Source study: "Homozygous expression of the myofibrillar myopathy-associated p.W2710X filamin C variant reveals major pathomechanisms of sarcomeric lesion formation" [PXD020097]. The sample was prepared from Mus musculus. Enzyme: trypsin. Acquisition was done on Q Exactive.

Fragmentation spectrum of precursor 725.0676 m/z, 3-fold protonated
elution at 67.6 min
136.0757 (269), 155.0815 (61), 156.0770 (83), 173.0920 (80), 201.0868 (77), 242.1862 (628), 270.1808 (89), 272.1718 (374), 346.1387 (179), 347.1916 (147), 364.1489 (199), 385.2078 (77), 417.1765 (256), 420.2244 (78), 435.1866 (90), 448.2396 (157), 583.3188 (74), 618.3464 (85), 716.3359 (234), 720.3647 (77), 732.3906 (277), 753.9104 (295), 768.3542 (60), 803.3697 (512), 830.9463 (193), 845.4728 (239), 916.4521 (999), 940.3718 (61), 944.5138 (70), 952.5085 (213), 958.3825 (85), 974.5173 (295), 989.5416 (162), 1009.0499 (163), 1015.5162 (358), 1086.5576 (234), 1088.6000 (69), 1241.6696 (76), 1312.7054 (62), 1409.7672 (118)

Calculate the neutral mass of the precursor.
With 1.00728 as the proton mass, (m/z − 1.00728) × 3 = 2172.181 Da.

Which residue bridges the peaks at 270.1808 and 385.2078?
Measured gap 115.0270 versus residue mass 115.0269: a match to aspartate (D).

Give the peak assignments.
internal PG = 155.0815, internal TA = 173.0920, internal AE = 201.0868, a2 = 242.1862, b2 = 270.1808, y3 = 347.1916, b3 = 385.2078, internal PGPPA = 420.2244, y4 = 448.2396, y6 = 618.3464, y7 = 732.3906, y15 2+ = 753.9104, y17 2+ = 830.9463, y8 = 845.4728, y19 2+ = 952.5085, y9 = 974.5173, b10 = 989.5416, y20 2+ = 1009.0499, y12 = 1241.6696, y13 = 1312.7054, y14 = 1409.7672

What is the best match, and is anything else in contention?
1) [+57.0215]-VLDKPGPPAGPLEINGLTAEK 0.85

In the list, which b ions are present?
b2, b3 and b10.

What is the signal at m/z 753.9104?
The peak at m/z 753.9104 is assigned to y15 2+, which represents the last 15 residues (PPAGPLEINGLTAEK), charge 2+.

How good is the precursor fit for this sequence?
Using the theoretical m/z of 725.0670, one obtains an error of +0.9 ppm.